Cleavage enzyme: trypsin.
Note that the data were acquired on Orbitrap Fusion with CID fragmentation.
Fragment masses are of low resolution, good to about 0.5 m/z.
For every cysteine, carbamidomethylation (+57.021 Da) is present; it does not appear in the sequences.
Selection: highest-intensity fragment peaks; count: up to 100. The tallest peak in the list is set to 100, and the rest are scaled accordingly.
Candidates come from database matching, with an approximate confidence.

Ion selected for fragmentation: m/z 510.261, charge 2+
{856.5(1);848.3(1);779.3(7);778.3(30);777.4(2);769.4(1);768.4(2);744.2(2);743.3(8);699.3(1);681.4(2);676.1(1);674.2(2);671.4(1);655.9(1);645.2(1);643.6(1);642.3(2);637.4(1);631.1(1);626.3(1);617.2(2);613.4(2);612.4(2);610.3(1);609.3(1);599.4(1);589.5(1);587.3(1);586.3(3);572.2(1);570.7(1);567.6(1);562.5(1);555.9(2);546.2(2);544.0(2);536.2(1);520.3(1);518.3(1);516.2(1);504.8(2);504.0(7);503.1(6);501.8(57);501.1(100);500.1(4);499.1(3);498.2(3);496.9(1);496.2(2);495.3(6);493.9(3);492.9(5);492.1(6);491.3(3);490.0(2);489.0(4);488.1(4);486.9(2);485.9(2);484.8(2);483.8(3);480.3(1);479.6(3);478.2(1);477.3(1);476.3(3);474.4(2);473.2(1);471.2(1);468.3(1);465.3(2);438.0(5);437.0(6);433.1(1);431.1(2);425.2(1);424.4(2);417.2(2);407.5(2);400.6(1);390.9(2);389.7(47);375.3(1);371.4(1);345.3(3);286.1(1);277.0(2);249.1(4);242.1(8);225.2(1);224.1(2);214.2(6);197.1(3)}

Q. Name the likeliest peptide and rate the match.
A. QIPYTMMK[Label:13C(6)15N(2)] (prob. 0.98)

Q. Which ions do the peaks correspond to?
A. parent-H2O 2+ at 501.1; y6 2+ at 389.7; y6 at 778.3; b2 at 242.1; y6 isotope at 779.3; a2 at 214.2; y4-H2O at 500.1; b5-NH3 at 586.3; y3 at 417.2; b5-NH3 isotope at 587.3

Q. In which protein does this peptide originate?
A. Solute carrier family 25 member 3 (SLC25A3, Q00325), residues 227 to 234.